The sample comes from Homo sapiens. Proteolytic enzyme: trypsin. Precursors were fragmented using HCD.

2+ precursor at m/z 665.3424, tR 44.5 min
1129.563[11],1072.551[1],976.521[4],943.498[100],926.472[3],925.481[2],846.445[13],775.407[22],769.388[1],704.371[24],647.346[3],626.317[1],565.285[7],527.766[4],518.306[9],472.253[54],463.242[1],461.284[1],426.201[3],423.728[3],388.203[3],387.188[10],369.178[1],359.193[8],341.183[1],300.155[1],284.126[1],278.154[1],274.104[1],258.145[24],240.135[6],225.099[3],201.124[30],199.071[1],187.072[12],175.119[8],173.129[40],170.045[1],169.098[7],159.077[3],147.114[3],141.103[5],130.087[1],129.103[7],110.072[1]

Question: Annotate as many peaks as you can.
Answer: 175.119 (y1 +R) | 461.284 (y4 +SAK) | 518.306 (y5 +G) | 647.346 (y6 +E) | 704.371 (y7 +G) | 775.407 (y8 +A) | 388.203 (y8++) | 846.445 (y9 +A) | 423.728 (y9++) | 943.498 (y10 +P) | 472.253 (y10++) | 1072.551 (y11 +E) | 1129.563 (y12 +G) | 565.285 (y12++) | 201.124 (b2 +SL) | 258.145 (b3 +G) | 387.188 (b4 +E) | 626.317 (b7 +PAA) | 925.481 (y10-H2O) | 926.472 (y10-NH3) | 527.766 (y11-H2O++) | 240.135 (b3-H2O) | 369.178 (b4-H2O) | 173.129 (a2) | 359.193 (a4) | 141.103 (int. PA-CO) | 159.077 (int. SA) | 169.098 (int. PA) | 187.072 (int. GE) | 274.104 (int. EGS) | 284.126 (int. GEP) | 300.155 (int. LGE) | 426.201 (int. PAAGE)

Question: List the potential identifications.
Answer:
1) SLGEPAAGEGSAKR: confident